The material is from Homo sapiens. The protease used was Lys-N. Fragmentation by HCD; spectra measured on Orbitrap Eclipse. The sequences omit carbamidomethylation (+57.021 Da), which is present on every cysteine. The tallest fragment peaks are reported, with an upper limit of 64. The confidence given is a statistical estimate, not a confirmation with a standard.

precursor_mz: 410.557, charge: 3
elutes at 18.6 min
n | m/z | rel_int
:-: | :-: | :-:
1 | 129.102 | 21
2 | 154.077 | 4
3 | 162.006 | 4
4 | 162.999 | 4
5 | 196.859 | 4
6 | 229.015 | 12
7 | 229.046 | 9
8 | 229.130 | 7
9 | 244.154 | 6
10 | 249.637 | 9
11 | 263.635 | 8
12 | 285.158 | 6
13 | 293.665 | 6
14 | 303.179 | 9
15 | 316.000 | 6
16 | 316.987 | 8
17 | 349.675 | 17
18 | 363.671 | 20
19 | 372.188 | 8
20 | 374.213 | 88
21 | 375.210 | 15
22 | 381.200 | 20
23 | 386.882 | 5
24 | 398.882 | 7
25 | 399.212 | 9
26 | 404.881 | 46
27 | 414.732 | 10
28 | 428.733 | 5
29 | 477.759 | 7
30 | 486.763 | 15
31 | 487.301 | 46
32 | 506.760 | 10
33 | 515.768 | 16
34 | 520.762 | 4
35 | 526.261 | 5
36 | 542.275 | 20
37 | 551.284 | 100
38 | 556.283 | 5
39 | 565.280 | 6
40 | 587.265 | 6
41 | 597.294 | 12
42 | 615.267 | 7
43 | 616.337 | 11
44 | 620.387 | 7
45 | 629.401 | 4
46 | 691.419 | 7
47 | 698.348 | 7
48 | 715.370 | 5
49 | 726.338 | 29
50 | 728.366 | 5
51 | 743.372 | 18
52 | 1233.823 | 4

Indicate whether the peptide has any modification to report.
None.

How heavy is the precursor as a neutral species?
Mass (neutral) 1228.649 Da, computed as (m/z − 1.00728) × 3.

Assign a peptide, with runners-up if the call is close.
KEREAELGARA
Reliability: very strong, 99%

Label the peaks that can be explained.
- 229.13: y2-NH3
- 244.15: y5²⁺
- 263.64: b4-NH3²⁺
- 363.67: b6-NH3²⁺
- 372.19: b6²⁺
- 374.21: y4
- 404.88: prec-NH3³⁺
- 428.73: b7²⁺
- 477.76: y9-H2O²⁺
- 486.76: y9²⁺
- 487.30: y5
- 526.26: b4-NH3
- 542.28: y10-H2O²⁺
- 551.28: y10²⁺
- 597.29: b5-NH3
- 616.34: y6
- 715.37: a6
- 726.34: b6-NH3
- 743.37: b6

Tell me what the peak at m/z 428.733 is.
The m/z 428.733 peak is b7²⁺, meaning the first 7 residues (KEREAEL), charge 2+.

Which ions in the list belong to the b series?
b6 and b7.

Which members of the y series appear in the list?
y4, y5, y6, y9 and y10.

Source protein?
Polyadenylate-binding protein 1 (PABPC1, P11940), residues 177 to 187; it is shared, with other genes numbering 1.